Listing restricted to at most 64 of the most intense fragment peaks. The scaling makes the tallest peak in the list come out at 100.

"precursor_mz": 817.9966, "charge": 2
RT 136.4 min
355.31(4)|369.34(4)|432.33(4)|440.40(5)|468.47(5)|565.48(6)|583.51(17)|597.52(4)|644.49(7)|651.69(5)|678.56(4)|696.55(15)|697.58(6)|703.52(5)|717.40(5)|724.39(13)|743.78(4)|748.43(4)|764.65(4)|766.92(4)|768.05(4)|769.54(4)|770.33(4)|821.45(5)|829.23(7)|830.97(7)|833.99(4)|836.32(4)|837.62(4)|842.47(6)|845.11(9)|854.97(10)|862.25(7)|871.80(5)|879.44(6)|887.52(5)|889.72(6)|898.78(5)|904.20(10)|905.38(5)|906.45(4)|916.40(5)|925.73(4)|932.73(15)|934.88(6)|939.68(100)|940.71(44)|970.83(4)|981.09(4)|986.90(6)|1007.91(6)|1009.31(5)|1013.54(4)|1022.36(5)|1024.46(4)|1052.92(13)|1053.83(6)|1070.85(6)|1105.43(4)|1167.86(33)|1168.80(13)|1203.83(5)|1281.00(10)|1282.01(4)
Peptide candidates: {"VAALLDLPVVLVADAR": "firm"}
Formula: C75H131N19O21
Monoisotopic mass: 1633.9767 Da
Explained intensity: 56%
Bond coverage: 6 of 15
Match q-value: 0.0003
Protein match: Cobyrinate a,c-diamide synthase (cbiA, A0A558GBF0)
Observed mass: 1633.979 Da
Peak annotations:
  432.33 y4
  644.49 y6
  939.68 y9
  1052.92 y10
  1167.86 y11
  1281.00 y12
  355.31 b4
  468.47 b5
  583.51 b6
  696.55 b7
  1203.83 b12
  724.39 y14-H2O^2
  565.48 b6-H2O
  678.56 b7-H2O
  440.40 a5
  940.71 y9 iso1
  1053.83 y10 iso1
  1168.80 y11 iso1
  1282.01 y12 iso1

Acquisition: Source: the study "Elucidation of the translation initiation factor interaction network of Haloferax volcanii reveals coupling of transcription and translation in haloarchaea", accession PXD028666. Taxonomy: Haloferax volcanii. The study maps the protein-protein interaction network of archaeal translation initiation factors and RNA polymerase subunits in Haloferax volcanii. N-terminally His6-tagged baits were overproduced in deletion or wild-type strains, affinity isolated under high salt, and co-isolated proteins identified by LC-MS/MS, with DHFR-overproducing and empty-vector strains as negative controls, in three biological replicates. Protease used: trypsin. The measurements used LTQ Orbitrap Velos as the mass spectrometer and CID for fragmentation. Fragments were measured at unit resolution, so match them within 0.5 m/z.